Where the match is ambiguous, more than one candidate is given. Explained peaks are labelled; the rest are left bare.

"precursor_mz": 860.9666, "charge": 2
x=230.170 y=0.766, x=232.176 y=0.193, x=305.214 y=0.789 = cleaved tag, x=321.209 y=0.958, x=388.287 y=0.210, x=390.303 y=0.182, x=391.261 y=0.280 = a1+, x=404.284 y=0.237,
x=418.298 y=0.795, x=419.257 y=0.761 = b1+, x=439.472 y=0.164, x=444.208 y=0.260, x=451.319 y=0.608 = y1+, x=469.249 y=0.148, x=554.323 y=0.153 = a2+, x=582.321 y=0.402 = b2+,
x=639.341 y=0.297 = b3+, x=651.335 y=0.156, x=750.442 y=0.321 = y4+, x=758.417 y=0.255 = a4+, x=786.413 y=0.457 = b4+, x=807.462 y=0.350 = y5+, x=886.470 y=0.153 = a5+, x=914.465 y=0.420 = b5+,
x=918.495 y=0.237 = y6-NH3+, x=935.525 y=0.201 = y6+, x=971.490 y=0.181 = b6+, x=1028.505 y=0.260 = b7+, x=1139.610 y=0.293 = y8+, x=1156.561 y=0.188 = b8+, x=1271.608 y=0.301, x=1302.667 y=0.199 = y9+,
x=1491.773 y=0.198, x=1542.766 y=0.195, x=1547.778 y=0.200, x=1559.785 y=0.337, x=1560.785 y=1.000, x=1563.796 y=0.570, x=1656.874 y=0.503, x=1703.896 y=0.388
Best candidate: [TMTpro]-NYGFQGGQNK[TMTpro] - secure
Mods: a TMTpro tag on the N-terminus and a TMTpro tag on K10 | Formula: C64[13C]14H119N17[15N]4O22 | Theoretical neutral mass: 1719.9190 Da | Error: -0.2 ppm | Bonds covered: 9 of 9 | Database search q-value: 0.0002 | Protein match: Cell surface hyaluronidase (Cemip2, Q5FWI3) | Protein positions: 837-846 | Species: Mus musculus | Residues the ladder does not order: none

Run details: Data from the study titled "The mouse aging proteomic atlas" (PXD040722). Sample organism: Mus musculus. Sample details: strain: C57BL/6J; genotype: wild type; mixed in run: ages 6, 15, 24 and 30 months. Enzymatic digestion was performed using trypsin. MS/MS acquired on Orbitrap Fusion Lumos.